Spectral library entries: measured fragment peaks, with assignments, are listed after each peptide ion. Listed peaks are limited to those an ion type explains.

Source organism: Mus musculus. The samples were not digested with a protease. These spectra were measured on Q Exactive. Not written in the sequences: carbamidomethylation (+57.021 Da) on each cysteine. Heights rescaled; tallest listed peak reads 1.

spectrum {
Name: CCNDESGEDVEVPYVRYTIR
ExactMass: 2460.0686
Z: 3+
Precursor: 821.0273
No.|ProductMz|intensity|Ion
1|102.055|0.038|Imm-E
2|133.043|0.125|a1
3|136.075|0.145|Imm-Y
4|175.118|0.059|y1
5|201.123|0.041|VE-28 internal
6|229.118|0.038|VE internal
7|293.073|0.034|a2
8|321.068|0.166|b2
9|435.111|0.038|b3
10|533.115|0.036|b4-17
11|550.135|0.072|b4
12|947.467|0.094|y16-18^2+
13|1013.993|0.184|y17^2+
14|1062.498|0.081|y18-17^2+
15|1067.598|0.202|y8
16|1166.662|0.202|y9
17|1295.713|0.110|y10
18|1394.769|0.337|y11
19|1509.795|0.230|y12
20|1695.862|0.600|y14
21|1782.897|1.000|y15
22|1911.939|0.545|y16
23|2141.005|0.932|y18
24|2284.020|0.045|y19-17
25|2301.029|0.110|y19
}
Estimated probability: 0.99

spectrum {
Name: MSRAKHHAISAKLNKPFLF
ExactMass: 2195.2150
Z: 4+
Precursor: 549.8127
No.|ProductMz|intensity|Ion
1|110.071|0.203|Imm-H
2|120.081|0.667|Imm-F
3|166.086|0.349|y1
4|415.712|0.042|b7-18^2+
5|523.294|0.060|y4
6|595.812|0.066|b11^2+
7|711.372|0.092|b6
8|765.414|0.038|y6
9|820.435|0.120|a7
10|848.428|0.158|b7
11|919.464|0.171|b8
12|1032.551|0.105|b9
13|1890.055|0.092|a17
14|1891.051|0.128|a17 isotope
15|1918.068|0.219|b17
16|2003.149|0.723|a18
17|2031.142|0.319|b18
18|2196.225|1.000|p
}
Estimated probability: 0.99

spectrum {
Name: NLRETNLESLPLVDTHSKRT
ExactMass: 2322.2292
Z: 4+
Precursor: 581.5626
No.|ProductMz|intensity|Ion
1|102.055|0.055|y1-18
2|110.071|0.054|Imm-H
3|200.139|0.062|a2
4|425.238|0.034|PLVD internal
5|628.353|0.041|y5
6|728.366|0.113|b6
7|729.390|0.136|y6
8|824.427|0.036|b7-17
9|841.451|0.104|b7
10|844.424|0.083|y7
11|943.490|0.151|y8
12|970.490|0.026|b8
13|1039.513|0.088|b9-18
14|1056.565|0.081|y9
15|1057.529|0.047|b9
16|1135.615|0.045|y10-18
17|1153.633|1.000|y10
18|1266.712|0.055|y11
19|1353.744|0.208|y12
20|1482.786|0.078|y13
}
Estimated probability: 0.99